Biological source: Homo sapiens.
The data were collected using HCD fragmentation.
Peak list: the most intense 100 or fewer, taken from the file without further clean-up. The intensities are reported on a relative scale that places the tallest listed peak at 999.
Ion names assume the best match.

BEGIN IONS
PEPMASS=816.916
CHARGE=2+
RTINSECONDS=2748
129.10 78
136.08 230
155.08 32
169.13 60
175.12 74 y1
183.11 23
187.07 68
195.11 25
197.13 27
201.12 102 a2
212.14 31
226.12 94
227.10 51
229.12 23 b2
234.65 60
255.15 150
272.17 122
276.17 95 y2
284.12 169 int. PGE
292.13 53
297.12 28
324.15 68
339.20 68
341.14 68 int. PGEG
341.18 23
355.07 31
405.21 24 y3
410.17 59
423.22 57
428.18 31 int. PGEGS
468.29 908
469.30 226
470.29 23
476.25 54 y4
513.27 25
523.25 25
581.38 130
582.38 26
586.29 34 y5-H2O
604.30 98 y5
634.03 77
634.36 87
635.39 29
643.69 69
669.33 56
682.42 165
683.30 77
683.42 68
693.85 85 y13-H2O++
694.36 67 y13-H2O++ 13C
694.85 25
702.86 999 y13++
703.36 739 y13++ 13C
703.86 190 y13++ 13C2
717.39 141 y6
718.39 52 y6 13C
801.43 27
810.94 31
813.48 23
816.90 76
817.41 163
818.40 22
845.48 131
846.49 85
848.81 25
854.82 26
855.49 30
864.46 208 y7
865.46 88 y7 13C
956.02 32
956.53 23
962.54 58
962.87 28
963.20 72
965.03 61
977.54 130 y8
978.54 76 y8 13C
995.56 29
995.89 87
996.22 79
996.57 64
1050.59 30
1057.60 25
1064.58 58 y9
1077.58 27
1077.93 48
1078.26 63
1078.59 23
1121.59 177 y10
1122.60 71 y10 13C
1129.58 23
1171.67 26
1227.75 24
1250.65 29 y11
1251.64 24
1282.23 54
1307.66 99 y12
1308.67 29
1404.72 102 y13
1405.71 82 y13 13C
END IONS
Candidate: EVPGEGSLFLQAETR - 99%
Mods: none
Molecular formula: C71H113N19O25
Share of listed intensity explained: 45%
Bonds covered: 13 of 14
Taxon: Homo sapiens
Precursor neutral mass: 1631.817 Da
Residues whose order the peaks leave open: E1-V2